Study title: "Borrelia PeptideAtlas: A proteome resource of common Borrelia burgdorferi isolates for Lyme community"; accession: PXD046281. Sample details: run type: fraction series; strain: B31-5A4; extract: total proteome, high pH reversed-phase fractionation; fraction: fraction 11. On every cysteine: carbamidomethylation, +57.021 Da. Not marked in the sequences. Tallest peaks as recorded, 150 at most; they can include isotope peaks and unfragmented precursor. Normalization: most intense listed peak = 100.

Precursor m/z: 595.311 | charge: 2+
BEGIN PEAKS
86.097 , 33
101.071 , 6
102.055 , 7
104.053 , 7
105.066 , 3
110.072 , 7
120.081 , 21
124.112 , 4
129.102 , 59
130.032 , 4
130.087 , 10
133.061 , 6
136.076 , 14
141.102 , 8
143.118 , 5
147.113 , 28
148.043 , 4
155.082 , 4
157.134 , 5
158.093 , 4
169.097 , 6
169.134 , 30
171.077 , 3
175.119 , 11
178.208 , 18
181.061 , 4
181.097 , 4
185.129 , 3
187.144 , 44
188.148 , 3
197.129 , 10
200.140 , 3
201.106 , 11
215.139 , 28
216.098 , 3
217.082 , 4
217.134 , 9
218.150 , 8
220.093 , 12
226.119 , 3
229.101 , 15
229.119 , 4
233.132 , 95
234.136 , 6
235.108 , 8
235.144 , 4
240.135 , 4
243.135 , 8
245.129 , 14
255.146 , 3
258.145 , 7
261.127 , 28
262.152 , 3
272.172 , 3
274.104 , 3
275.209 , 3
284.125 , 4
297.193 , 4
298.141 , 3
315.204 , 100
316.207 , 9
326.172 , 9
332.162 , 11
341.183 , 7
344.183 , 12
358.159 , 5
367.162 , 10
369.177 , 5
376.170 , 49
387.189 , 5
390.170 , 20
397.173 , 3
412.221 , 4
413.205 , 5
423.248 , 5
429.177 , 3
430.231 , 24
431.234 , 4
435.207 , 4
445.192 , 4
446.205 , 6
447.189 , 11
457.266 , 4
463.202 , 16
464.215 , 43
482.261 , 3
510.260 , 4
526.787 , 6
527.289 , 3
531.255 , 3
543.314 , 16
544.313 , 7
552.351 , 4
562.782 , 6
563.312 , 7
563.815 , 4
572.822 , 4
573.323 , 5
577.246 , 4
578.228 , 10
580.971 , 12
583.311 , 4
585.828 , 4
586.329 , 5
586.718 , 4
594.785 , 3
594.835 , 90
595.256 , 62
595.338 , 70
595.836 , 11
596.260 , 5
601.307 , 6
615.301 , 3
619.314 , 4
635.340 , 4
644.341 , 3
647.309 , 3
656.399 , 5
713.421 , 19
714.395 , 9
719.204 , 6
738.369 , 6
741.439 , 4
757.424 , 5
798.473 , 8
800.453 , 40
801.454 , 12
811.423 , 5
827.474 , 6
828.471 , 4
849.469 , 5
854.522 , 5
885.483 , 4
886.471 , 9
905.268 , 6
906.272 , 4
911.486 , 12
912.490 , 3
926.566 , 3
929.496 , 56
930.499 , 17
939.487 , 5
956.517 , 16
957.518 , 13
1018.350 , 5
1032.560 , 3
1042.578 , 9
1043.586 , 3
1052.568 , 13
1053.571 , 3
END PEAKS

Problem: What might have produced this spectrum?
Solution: M[Oxidation]IESGIIDPAK (confidence 99%)

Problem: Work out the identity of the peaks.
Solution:
y3 315.204
a2 233.132
y1-H2O 129.102
y9 929.496
y8 800.453
Imm-L/I 86.097
b2 261.127
y1 147.113
y4 430.231
b3 390.170
y7 713.421
y9 iso1 930.499
y5 543.314
y9-H2O 911.486
y8 iso1 801.454
y1-NH3 130.087
b2-CH4SO 197.129
b3-CH4SO 326.172
y10 1042.578
y3 iso1 316.207
y2 218.150
Imm-E 102.055
Imm-M 104.053
int. SGI 258.145
p-CH4SO 2+ 563.312
y5 iso1 544.313
a2 iso1 234.136
y4-NH3 413.205
b8-CH4SO 811.423
int. IESG 387.189
y6 656.399
b6-CH4SO 583.311
y3-H2O 297.193
int. SGI-H2O 240.135
p-CH4SO 2+ iso1 563.815
a6 619.314
y4-H2O 412.221
int. DPA 284.125
y4 iso1 431.234
int. ESG 274.104
y10 iso1 1043.586
b6 647.309
y2-H2O 200.140
y9-H2O iso1 912.490

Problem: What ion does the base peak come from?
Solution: Ion: y3. m/z: 315.204. Corresponds to the last 3 residues (PAK), charge 1+.

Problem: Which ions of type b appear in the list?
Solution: b2, b3 and b6.

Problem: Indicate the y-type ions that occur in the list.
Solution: y1, y2, y3, y4, y5, y6, y7, y8, y9 and y10.

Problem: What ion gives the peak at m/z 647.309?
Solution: The annotation at m/z 647.309 is b6, which stands for the first 6 residues (MIESGI), charge 1+.